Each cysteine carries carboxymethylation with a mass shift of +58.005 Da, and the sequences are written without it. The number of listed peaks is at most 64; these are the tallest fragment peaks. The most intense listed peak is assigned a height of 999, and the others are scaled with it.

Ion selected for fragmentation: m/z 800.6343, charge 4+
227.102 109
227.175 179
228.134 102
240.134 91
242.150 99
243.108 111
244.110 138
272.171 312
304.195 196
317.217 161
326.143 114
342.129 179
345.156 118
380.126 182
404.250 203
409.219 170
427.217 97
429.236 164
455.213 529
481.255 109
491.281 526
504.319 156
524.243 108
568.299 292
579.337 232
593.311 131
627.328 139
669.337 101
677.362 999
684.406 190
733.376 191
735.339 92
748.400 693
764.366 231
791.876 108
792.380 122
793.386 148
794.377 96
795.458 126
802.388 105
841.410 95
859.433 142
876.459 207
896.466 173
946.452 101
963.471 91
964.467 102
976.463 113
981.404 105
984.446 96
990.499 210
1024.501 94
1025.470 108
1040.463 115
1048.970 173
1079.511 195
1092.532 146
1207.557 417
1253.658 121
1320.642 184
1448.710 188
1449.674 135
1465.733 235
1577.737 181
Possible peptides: {"LIQSHPESAEDLQEKCTELNQAWSSLGK": 0.99}
Modifications: only the fixed ones
Chemical formula: C136H215N37O50S
Calculated monoisotopic mass: 3198.5139 Da
Mass error: -1.8 ppm
Matched intensity: 46%
Backbone bonds with an ion: 15 of 27
From protein: Spectrin alpha chain, non-erythrocytic 1 (SPTAN1, F7AZ46)
Residues: 1299-1326
Neutral mass: 3198.508 Da
Order not fixed by the main ion series: Q3-E10, K15-T17, L26-K28
Fragment assignments:
| m/z | ion |
|---|---|
| 227.102 | int PE |
| 227.175 | b2+ |
| 228.134 | int LN |
| 242.150 | int IQ |
| 243.108 | int NQ |
| 317.217 | y3+ |
| 345.156 | int AWS |
| 404.250 | y4+ |
| 491.281 | y5+ |
| 677.362 | y6+ |
| 748.400 | y7+ |
| 859.433 | y8-NH3+ |
| 876.459 | y8+ |
| 946.452 | b9-NH3+ |
| 984.446 | b17++ |
| 990.499 | y9+ |
| 1040.463 | b18-NH3++ |
| 1048.970 | b18++ |
| 1092.532 | b10+ |
| 1207.557 | b11+ |
| 1320.642 | b12+ |
| 1448.710 | b13+ |
| 1577.737 | b14+ |

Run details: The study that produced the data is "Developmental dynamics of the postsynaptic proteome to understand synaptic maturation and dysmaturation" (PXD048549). Organisms in this study: Callithrix jacchus and Mus musculus. The study tracks how the protein composition of the postsynaptic density changes during brain development in mice (2 to 12 weeks) and common marmosets (0 to 24 months) using label-free proteomics of purified postsynaptic density fractions. This dataset holds a single marmoset brain run, so it supports no within-dataset comparison. Sample conditions: health: normal; time: adult; extract: postsynaptic density fraction. Digest: trypsin. Mass spectrometer Q Exactive HF-X, fragmentation HCD.